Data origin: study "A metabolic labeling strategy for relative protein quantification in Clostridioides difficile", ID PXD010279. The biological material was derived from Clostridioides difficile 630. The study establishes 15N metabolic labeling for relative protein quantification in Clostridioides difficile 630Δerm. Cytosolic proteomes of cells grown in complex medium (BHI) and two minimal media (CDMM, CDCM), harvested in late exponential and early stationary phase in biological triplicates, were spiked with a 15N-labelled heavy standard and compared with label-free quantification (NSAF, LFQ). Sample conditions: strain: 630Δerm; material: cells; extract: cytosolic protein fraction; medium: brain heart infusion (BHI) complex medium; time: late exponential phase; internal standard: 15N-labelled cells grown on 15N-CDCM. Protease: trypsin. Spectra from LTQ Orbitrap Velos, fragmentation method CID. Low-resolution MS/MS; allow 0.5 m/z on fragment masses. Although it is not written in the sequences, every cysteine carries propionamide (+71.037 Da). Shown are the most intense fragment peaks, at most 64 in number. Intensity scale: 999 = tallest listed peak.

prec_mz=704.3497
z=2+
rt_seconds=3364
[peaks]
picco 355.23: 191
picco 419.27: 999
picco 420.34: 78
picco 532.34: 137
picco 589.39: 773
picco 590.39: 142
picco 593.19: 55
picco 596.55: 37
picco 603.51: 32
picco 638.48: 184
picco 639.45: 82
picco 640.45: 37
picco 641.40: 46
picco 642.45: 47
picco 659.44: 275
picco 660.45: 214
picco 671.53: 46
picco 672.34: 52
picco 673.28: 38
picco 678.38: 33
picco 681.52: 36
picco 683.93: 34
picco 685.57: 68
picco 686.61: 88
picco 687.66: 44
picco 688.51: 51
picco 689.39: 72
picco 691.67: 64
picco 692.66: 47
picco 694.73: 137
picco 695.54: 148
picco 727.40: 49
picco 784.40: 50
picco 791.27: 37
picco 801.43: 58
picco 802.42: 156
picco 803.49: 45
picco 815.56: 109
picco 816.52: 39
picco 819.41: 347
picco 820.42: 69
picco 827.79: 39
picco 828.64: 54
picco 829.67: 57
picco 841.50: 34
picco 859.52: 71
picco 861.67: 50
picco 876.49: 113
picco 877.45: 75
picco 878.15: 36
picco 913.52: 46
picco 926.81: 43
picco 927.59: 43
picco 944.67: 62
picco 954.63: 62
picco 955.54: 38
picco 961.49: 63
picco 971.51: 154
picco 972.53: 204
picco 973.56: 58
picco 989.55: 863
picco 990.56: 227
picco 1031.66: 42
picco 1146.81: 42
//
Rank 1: FNDSELIGIPM(ox)R (99%)
Modified residues: oxidation on M11; Formula: C61H98N16O20S; Precursor error: -1.1 ppm; Intensity explained: 67%; Bonds covered: 6 of 11; From protein: Proline--tRNA ligase 1 (proS1, Q18CD2); Protein's organism: Clostridioides difficile; Observed mass: 1406.685 Da; Order not fixed by the main ion series: F1-D3, P10-R12
Interpreted peaks:
419.27: y3
989.55: b9
589.39: y5
819.41: b7
990.56: b9 isotope
972.53: b9-17
802.42: b7-17
971.51: b9-18
695.54: parent-18(2+)
590.39: y5 isotope
532.34: y4
876.49: b8
815.56: y7
420.34: y3 isotope
877.45: b8 isotope
689.39: b6-17
859.52: b8-17
820.42: b7 isotope
944.67: y8
801.43: b7-18
973.56: b9-17 isotope
593.19: b5
803.49: b7-17 isotope
927.59: y8-17
1031.66: y9
816.52: y7 isotope
678.38: a6